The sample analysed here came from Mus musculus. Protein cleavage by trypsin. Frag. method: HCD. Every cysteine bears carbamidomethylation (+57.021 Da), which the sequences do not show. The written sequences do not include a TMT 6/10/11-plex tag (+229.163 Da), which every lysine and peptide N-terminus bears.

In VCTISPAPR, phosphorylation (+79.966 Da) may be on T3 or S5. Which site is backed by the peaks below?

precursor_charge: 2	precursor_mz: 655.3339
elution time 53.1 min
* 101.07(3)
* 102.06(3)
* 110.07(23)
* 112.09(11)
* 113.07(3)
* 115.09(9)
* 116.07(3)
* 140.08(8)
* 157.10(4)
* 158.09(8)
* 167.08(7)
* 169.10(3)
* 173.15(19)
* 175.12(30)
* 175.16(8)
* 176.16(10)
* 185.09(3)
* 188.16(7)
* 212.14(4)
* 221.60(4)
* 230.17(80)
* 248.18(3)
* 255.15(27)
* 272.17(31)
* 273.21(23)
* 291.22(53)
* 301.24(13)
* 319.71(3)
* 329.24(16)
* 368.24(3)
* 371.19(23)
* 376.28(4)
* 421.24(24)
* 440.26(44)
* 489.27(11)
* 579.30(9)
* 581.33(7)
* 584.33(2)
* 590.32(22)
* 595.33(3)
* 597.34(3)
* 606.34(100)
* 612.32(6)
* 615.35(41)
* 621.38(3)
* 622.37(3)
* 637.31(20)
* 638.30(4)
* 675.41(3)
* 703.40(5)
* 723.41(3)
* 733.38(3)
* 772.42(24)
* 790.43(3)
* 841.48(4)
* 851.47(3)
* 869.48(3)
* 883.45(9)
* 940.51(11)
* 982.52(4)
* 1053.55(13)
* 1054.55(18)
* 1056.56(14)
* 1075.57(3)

Site = S5; peptide = VCTIS[Phospho]PAPR. For b3 at 590.32 and b4 at 703.40, S5 gives a match and placement on T3 gives none.

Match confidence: 99%
Assignments: {"immonium R-17": 112.09, "y1-17": 158.09, "internal-PA": 169.10, "y1": 175.12, "cleaved tag": 230.17, "y2-17": 255.15, "y2": 272.17, "a1": 301.24, "b1": 329.24, "y4": 440.26, "b2": 489.27, "b3": 590.32, "parent-98^2+": 606.34, "y6-98": 622.37, "a4": 675.41, "b4": 703.40, "y7-98": 723.41, "b5-98": 772.42, "b6-98": 869.48, "y8-98": 883.45, "b7-98": 940.51}